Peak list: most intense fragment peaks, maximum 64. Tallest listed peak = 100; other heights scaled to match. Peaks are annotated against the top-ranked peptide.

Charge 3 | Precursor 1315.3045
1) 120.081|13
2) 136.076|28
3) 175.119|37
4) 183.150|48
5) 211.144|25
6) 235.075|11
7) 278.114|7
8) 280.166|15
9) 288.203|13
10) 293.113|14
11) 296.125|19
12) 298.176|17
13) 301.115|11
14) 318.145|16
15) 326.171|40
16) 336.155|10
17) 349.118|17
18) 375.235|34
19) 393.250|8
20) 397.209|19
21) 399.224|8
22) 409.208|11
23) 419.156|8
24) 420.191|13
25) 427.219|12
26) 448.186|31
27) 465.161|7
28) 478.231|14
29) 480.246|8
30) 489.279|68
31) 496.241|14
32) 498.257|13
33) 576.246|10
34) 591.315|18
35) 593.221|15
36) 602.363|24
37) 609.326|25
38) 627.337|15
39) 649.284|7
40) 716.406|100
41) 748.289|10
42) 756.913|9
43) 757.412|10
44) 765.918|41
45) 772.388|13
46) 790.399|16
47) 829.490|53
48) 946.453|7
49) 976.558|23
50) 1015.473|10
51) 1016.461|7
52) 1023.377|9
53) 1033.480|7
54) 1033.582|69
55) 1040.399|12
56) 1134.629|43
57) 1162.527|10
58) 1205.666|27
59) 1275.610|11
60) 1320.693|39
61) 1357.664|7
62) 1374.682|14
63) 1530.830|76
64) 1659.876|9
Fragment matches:
y1 +R 175.119
y2 +L 288.203
y3 +S 375.235
y4 +N 489.279
y5 +I 602.363
y6 +N 716.406
y7 +I 829.490
y8 +F 976.558
y9 +G 1033.582
y10 +T 1134.629
y11 +A 1205.666
y12 +D 1320.693
y14 +PI 1530.830
y14^2 765.918
y15 +E 1659.876
b4 427.219
b6 +SL 627.337
b7 +Y 790.399
b9 +NE 1033.480
b10 +E 1162.527
b11 +L 1275.610
b12 +V 1374.682
y14-18^2 756.913
y14-17^2 757.412
b3-18 296.125
b4-18 409.208
b5-18 496.241
b6-18 609.326
b7-18 772.388
b9-18 1015.473
b9-17 1016.461
b12-17 1357.664
a4 399.224
int. PL-28 183.150
int. PL 211.144
int. SM[Oxidation] 235.075
int. YN 278.114
int. SPL-18 280.166
int. YE 293.113
int. SPL 298.176
int. QGD 301.115
int. PID 326.171
int. SM[Oxidation]N 349.118
int. PIDA 397.209
int. VSM[Oxidation]N 448.186
int. GDYE 465.161
int. SLYN 478.231
int. PIDAT 498.257
imm F 120.081
imm Y 136.076
Call: ESPLSLYNEELVSM[Oxidation]NVQGDYEPIDATGFININSLR (prob. 99%)
Molecular formula: C172H267N43O61S | Monoisotopic mass: 3942.8833 Da | Share of listed intensity explained: 89% | Organism: Mus musculus | Measured neutral mass: 3942.892 Da

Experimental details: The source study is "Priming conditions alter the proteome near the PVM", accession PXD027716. The specimen is from Mus musculus. Recorded for this sample: strain: T. gondii ME49 expressing GFP and luciferase; material: bone marrow-derived dendritic cells; treatment: Toxoplasma gondii infection; time: 2 h post-infection. Digested with trypsin. Instrument: Q Exactive HF, HCD.